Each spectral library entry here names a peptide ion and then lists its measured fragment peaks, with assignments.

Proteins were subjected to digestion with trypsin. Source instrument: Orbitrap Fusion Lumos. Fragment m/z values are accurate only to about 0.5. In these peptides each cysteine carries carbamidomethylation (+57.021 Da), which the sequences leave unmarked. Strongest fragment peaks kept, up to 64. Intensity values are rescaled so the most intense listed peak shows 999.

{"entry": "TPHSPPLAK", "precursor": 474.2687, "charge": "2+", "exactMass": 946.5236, "moz": [110.1, 112.1, 120.1, 127.1, 129.1, 130.1, 147.1, 155.1, 156.2, 157.2, 158.1, 171.2, 172.1, 175.1, 177.0, 185.1, 197.1, 200.1, 205.3, 207.2, 213.1, 218.1, 224.1, 225.1, 235.1, 245.1, 252.1, 271.1, 282.0, 301.1, 311.2, 312.2, 331.1, 366.2, 375.2, 379.1, 388.0, 397.2, 409.2, 423.5, 454.3, 456.3, 465.2, 466.0, 482.2, 525.3, 526.3, 532.3, 562.3, 563.3, 580.3, 601.3, 602.4, 612.3, 629.2, 630.1, 695.2, 696.2, 730.4, 749.4, 775.2, 792.3, 793.4, 841.4], "int": [329, 47, 531, 80, 272, 253, 238, 74, 48, 66, 74, 112, 81, 451, 47, 179, 49, 65, 179, 93, 126, 97, 47, 212, 156, 47, 136, 173, 272, 605, 161, 173, 103, 343, 587, 169, 133, 193, 506, 232, 173, 172, 110, 107, 480, 579, 206, 90, 109, 288, 167, 999, 138, 362, 571, 159, 400, 65, 54, 121, 57, 185, 61, 156], "annotation": ["imm. H", "", "", "", "y1-H2O", "", "y1", "", "", "", "", "a2", "", "", "", "", "", "y2-H2O", "", "", "", "y2", "", "", "", "", "", "", "", "", "", "", "y3", "", "y7++", "", "", "", "", "", "", "", "precursor-H2O++", "", "", "y5", "y5 isotope", "", "", "", "", "", "", "y6", "", "", "", "", "b7", "y7", "", "", "", ""]}
Certainty: 99%

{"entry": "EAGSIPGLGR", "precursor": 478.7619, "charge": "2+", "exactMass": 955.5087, "moz": [110.1, 113.1, 129.0, 130.0, 131.1, 141.0, 142.1, 147.0, 156.2, 157.0, 158.0, 166.1, 173.1, 175.1, 178.2, 183.1, 185.1, 186.1, 197.0, 200.2, 201.1, 202.2, 211.1, 213.1, 228.1, 229.1, 230.2, 239.0, 246.1, 256.1, 274.0, 288.4, 306.8, 310.1, 321.1, 325.1, 342.4, 345.0, 371.8, 385.2, 400.9, 402.2, 416.4, 422.1, 435.1, 456.8, 461.0, 481.3, 514.2, 515.3, 554.2, 578.2, 595.3, 612.4, 613.2, 666.4, 683.4, 684.2, 701.3, 706.4, 740.3, 780.3, 798.5, 810.4], "int": [97, 22, 44, 43, 263, 50, 26, 19, 19, 31, 54, 32, 34, 99, 18, 55, 27, 120, 20, 24, 56, 52, 51, 19, 108, 71, 51, 22, 91, 115, 366, 34, 207, 21, 19, 65, 19, 42, 24, 44, 49, 92, 26, 46, 23, 20, 44, 20, 20, 146, 27, 19, 54, 999, 42, 23, 655, 20, 18, 80, 19, 31, 240, 20], "annotation": ["", "", "", "", "", "", "", "", "", "", "", "", "a2", "y1", "", "b2-H2O", "", "", "", "", "b2", "", "", "", "", "", "", "", "", "", "", "", "y6++", "", "", "", "", "", "", "", "", "y4", "", "", "", "", "", "y5-H2O", "", "", "", "", "", "y6", "", "", "", "", "", "", "", "", "", ""]}
Certainty: 90%
Alternatives: EAGSPIGLGR (prob. 5%)